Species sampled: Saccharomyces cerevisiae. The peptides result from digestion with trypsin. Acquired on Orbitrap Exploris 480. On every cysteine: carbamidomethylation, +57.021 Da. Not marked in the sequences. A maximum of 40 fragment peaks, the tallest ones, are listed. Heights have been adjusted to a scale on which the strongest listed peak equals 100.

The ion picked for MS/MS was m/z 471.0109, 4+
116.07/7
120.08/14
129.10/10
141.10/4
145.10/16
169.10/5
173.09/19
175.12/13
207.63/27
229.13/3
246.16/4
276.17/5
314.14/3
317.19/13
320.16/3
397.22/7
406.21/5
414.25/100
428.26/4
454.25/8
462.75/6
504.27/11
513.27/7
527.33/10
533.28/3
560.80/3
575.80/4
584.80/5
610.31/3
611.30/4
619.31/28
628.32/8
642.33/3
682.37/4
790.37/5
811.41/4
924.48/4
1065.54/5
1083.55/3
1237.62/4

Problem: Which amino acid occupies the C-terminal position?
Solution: R, that is, arginine.

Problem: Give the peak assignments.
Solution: y4 at 414.25, b11-H2O(2+) at 619.31, y4(2+) at 207.63, b2 at 173.09, a2 at 145.10, Imm-F at 120.08, y1 at 175.12, y3 at 317.19, b9-H2O(2+) at 504.27, y5 at 527.33, b11(2+) at 628.32, y4-NH3 at 397.22, b9(2+) at 513.27, b8(2+) at 462.75, int PA at 169.10, b10(2+) at 584.80, int FK at 276.17, b7(2+) at 406.21, int PA-CO at 141.10, y2 at 246.16, b10-H2O(2+) at 575.80, b8 at 924.48, b11-H2O at 1237.62, b7 at 811.41, b6 at 682.37, y2-NH3 at 229.13, b3 at 320.16

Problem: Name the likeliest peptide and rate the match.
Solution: {"TAFKPHELTE[Methyl]SVLPAAR": "90%"}

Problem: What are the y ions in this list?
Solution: y1, y2, y3, y4 and y5.